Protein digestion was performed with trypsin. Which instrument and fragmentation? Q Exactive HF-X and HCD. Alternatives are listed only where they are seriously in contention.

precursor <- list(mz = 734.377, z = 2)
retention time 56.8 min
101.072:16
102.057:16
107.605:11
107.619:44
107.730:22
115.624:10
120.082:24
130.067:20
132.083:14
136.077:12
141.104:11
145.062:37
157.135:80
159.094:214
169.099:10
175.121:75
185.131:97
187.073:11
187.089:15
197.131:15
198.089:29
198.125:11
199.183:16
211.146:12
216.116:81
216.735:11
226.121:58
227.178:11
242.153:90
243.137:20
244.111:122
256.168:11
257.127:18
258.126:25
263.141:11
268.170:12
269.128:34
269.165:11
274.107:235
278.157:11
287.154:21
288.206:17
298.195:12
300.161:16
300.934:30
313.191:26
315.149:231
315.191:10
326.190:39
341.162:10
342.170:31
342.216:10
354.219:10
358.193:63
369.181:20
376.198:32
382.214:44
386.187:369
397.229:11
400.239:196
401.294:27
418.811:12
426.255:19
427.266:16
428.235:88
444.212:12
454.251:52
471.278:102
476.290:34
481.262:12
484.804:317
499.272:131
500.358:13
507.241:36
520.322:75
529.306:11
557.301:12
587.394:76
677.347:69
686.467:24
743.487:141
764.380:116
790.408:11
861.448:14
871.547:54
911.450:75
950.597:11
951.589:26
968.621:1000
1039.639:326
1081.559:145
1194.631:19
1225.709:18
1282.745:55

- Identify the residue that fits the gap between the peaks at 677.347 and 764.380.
  The observed gap, 87.033, agrees with the residue mass of serine (S), 87.032.

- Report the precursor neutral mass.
  (m/z − 1.00728) × 2 = 1466.739 Da.

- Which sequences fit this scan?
  SGEILGFSGLMGSGR (confidence 0.99)

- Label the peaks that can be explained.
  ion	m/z
Imm-E	102.057
Imm-F	120.082
b2+	145.062
y1+	175.121
b3+	274.107
b4-H2O+	369.181
y4+	376.198
y5+	507.241
a6+	529.306
b6+	557.301
y7+	677.347
y8+	764.380
y9+	911.450
y11+	1081.559
Likely co-fragmented peptide: IAGWAPQGVSVLIR/2 at m/z 733.94, with b2+ 185.131, b3+ 242.153, y2+ 288.206, y3+ 401.294, b4+ 428.235, b5+ 499.272, y4+ 500.358, y5+ 587.394, y6+ 686.467, y7+ 743.487, y8+ 871.547, y10+ 1039.639, y12+ 1282.745